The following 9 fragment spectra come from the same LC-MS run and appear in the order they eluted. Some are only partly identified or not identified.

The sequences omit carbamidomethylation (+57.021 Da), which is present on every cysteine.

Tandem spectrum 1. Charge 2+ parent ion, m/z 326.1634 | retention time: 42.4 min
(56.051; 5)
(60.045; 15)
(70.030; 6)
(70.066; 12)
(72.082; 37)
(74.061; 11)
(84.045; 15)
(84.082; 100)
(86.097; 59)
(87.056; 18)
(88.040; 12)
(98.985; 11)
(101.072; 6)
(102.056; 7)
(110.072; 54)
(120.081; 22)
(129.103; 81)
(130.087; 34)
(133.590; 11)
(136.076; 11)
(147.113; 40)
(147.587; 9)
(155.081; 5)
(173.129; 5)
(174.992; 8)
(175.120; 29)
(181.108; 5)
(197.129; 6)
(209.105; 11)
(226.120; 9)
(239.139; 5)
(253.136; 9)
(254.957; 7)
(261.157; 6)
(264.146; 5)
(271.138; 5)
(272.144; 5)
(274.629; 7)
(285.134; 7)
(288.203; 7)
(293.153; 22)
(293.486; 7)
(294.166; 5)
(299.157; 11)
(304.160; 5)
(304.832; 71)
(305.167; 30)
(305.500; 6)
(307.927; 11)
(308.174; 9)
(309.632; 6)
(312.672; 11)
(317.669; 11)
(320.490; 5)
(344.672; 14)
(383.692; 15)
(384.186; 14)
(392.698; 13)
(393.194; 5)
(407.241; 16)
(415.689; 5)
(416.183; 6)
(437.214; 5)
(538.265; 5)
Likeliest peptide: none found

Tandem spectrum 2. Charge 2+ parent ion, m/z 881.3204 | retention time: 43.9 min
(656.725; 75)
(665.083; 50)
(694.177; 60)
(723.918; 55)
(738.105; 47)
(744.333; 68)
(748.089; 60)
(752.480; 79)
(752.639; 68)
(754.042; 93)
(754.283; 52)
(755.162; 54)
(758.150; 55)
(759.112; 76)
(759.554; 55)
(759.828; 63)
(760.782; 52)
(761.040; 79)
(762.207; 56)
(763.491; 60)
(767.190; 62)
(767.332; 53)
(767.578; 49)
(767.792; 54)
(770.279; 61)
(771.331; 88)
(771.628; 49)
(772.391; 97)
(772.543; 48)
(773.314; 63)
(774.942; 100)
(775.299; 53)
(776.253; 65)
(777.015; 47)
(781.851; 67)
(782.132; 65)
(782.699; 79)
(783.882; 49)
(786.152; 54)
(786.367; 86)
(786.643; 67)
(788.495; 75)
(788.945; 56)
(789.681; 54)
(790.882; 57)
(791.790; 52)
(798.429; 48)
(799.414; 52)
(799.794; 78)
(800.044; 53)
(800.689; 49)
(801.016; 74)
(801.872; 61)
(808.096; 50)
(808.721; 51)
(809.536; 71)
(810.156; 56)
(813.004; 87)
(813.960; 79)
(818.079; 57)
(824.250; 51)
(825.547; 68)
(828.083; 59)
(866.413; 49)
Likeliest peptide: unassigned

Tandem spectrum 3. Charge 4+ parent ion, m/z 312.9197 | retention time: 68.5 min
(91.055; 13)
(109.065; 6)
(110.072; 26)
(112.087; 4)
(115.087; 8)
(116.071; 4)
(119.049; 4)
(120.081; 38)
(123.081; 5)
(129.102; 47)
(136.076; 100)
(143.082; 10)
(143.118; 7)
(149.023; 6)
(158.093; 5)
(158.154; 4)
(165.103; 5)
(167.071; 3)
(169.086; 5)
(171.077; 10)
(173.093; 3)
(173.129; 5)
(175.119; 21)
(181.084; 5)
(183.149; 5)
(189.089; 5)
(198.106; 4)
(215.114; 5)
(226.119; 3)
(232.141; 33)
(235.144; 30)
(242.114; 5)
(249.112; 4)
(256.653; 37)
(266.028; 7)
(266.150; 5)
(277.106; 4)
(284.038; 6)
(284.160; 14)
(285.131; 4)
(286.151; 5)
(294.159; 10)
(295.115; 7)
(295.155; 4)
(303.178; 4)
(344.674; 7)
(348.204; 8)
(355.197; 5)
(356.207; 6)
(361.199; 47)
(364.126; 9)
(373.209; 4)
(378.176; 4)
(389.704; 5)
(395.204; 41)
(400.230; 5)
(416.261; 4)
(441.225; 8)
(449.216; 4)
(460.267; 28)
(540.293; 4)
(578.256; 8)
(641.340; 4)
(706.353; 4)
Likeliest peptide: unidentified
Some peaks fit a peptide that may have been co-isolated: GVHFVYGR, 3+, precursor 312.17. Ions: y1 175.119, y2 232.141, b3 294.159, y3 395.204, b4 441.225, b5 540.293, y5 641.340

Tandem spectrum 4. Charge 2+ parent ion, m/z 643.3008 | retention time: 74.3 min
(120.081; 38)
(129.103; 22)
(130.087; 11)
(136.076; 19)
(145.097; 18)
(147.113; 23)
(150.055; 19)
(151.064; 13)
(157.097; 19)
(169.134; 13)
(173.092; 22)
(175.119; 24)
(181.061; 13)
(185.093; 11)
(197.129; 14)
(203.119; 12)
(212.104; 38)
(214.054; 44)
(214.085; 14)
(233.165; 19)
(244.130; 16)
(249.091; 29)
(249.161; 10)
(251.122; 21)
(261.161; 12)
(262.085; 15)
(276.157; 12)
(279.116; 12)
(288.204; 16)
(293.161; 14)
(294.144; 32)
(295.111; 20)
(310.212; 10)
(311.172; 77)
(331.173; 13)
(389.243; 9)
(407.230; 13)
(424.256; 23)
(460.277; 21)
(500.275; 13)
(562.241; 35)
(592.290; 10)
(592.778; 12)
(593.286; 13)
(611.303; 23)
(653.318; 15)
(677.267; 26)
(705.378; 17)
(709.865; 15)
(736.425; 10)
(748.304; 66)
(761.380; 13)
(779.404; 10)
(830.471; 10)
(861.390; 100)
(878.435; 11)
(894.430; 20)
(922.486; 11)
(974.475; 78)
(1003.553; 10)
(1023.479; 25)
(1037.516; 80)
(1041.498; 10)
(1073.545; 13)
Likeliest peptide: unassigned

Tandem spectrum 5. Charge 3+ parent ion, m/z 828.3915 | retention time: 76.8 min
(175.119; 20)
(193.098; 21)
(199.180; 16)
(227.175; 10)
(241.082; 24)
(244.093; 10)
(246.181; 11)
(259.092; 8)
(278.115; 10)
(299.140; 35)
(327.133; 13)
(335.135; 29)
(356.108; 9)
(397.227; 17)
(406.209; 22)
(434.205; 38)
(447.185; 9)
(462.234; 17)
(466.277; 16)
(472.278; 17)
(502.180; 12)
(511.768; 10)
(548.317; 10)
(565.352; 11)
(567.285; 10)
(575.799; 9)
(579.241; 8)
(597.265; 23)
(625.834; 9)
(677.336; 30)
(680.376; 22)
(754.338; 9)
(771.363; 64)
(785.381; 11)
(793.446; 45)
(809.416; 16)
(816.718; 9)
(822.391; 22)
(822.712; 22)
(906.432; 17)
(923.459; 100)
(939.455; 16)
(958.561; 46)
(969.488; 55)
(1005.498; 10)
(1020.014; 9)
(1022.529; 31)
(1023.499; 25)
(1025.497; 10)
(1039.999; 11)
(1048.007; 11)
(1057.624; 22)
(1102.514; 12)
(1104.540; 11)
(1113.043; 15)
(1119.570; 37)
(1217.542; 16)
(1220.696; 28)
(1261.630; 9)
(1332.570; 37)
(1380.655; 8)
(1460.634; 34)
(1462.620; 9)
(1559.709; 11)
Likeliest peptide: EEDATPASLHQDHYLVPYNQR
Confidence in the match: probable, 85%
Lower-ranked matches: something else [outside chance, 15%]
Calculated monoisotopic mass: 2482.1513 Da; Bonds covered: 6 of 20; Residues whose order the peaks leave open: D3-A4, P6-L9, H10-V16, P17-Q20
Interpreted peaks:
ion	m/z
y1	175.119
b2-H2O	241.082
b2	259.092
b3-H2O	356.108
y5	677.336
y12++	785.381
p-H2O+++	822.391
p-NH3+++	822.712
y16++	969.488
y17++	1020.014
y19-NH3++	1104.540
y19++	1113.043

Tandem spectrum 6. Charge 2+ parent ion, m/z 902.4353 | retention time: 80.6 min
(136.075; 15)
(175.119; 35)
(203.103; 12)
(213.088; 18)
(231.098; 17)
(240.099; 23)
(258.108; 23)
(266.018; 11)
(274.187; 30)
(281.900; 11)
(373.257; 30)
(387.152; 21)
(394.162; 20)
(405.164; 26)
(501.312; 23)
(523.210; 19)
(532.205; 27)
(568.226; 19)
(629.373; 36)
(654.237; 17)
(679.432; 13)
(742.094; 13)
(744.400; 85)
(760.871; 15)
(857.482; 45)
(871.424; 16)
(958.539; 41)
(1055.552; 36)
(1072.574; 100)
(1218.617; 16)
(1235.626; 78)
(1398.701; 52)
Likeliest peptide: unknown

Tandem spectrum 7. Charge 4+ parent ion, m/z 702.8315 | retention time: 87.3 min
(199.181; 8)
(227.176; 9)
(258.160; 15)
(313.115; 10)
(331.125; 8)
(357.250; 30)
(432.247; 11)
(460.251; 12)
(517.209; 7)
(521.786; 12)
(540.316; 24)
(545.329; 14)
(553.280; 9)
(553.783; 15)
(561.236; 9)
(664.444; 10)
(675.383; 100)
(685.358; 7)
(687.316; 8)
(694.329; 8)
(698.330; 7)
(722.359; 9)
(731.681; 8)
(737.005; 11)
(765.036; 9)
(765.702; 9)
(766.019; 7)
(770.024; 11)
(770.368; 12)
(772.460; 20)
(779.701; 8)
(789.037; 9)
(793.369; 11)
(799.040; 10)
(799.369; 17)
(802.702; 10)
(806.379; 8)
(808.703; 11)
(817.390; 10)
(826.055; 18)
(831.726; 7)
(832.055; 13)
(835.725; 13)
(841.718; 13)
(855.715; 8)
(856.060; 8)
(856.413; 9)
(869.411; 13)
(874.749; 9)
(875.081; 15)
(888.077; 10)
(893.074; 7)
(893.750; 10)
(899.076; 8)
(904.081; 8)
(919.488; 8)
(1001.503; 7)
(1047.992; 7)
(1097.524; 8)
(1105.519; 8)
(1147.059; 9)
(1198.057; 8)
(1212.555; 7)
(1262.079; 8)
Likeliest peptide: unknown

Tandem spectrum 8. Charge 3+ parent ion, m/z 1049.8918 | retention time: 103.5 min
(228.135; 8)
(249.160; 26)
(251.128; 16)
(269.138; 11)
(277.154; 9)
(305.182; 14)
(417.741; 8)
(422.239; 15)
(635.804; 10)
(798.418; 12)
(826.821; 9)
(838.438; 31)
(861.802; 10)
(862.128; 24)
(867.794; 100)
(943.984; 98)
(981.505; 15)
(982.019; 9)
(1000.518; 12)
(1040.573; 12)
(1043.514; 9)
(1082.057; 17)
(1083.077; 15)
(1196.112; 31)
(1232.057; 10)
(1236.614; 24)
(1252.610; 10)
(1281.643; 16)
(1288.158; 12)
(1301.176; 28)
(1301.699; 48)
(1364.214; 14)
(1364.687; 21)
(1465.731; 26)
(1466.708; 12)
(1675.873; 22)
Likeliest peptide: none found

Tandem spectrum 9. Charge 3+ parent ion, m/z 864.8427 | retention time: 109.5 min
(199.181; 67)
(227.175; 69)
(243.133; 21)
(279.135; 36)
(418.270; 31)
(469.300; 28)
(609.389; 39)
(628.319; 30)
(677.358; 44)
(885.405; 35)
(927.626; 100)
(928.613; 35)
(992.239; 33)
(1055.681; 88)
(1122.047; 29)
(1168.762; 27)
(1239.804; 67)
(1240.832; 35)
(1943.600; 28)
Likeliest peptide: IILEPSPFNENVALQGLLLLSAIK
Confidence in the match: probable, 90%
Calculated monoisotopic mass: 2591.4938 Da; Bonds covered: 7 of 23; Residues whose order the peaks leave open: L3-E4, P5-V12, G16-L20, S21-K24
Interpreted peaks:
ion	m/z
a2	199.181
b2	227.175
int(LE)	243.133
y4	418.270
b4	469.300
y9	927.626
y10	1055.681
y11	1168.762
y12	1239.804

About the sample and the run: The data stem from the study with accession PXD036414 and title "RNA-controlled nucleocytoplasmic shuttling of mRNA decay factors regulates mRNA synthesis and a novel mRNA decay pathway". Derived from Saccharomyces cerevisiae. The study asks how nucleocytoplasmic shuttling of the yeast mRNA decay factor Xrn1, imported by the karyopherin Kap120 through two nuclear localization sequences, controls mRNA synthesis and decay. Proteomics runs profile the interactome of FLAG-tagged Xrn1 purified from yeast. FLAG-tagged Xrn1 interactome affinity purified from yeast, separated by SDS-PAGE, in-gel trypsin digestion, LC-MS/MS on Q Exactive. Recorded for this sample: treatment: anti-FLAG pull-down (bait Xrn1-FLAG); extract: SDS-PAGE in-gel tryptic digest. The peptides result from digestion with trypsin. Spectra were acquired by HCD fragmentation; the instrument was Q Exactive.